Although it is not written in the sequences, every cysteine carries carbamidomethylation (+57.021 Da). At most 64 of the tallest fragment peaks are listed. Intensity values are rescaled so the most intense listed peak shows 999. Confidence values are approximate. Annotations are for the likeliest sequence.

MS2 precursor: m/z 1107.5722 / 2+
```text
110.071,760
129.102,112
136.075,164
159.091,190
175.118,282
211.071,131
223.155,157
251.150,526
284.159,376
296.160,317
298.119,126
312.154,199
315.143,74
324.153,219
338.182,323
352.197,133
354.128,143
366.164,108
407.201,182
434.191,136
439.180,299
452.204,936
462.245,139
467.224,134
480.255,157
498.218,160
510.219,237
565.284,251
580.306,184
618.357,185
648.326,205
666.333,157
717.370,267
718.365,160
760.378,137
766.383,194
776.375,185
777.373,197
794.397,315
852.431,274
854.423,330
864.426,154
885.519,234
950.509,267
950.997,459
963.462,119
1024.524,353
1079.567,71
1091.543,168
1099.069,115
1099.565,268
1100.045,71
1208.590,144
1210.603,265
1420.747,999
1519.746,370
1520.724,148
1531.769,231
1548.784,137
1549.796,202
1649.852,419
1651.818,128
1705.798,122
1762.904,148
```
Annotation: 175.118 = y1, 338.182 = y2, 467.224 = y3, 580.306 = y4, 717.370 = y5, 854.423 = y6, 1024.524 = y8, 1210.603 = y9, 1420.747 = y11, 1548.784 = y12, 1649.852 = y13, 1762.904 = y14, 950.509 = y15++, 315.143 = b2, 452.204 = b3, 565.284 = b4, 666.333 = b5, 794.397 = b6, 1531.769 = y12-NH3, 766.383 = y12-NH3++, 298.119 = b2-NH3, 434.191 = b3-H2O, 648.326 = b5-H2O, 776.375 = b6-H2O, 777.373 = b6-NH3, 1099.069 = precursor-NH3++, 223.155 = internal HL-CO, 251.150 = internal HL, 352.197 = internal HLT, 480.255 = internal QHLT, 110.071 = immonium H, 136.075 = immonium Y, 159.091 = immonium W, 1099.565 = precursor-NH3++ iso1, 1549.796 = y12 iso1
Sequence: WQHLTQPIWGLHHLEYR (secure)
Calculated monoisotopic mass: 2213.1283 Da
Error: +0.7 ppm
Matched intensity: 64%
Bond coverage: 13 of 16
Protein match: Sodium- and chloride-dependent creatine transporter 1 (SLC6A8, P48029)
Order not shown by the fragments: W1-Q2, P7-I8, G10-L11

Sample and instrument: Sample source (organism): Homo sapiens. The sample: run type: fraction series; strain: HCCLM3; material: cells; health: hepatocellular carcinoma; method: Q Exactive, data-dependent LC-MS/MS. Fragmentation was done with HCD.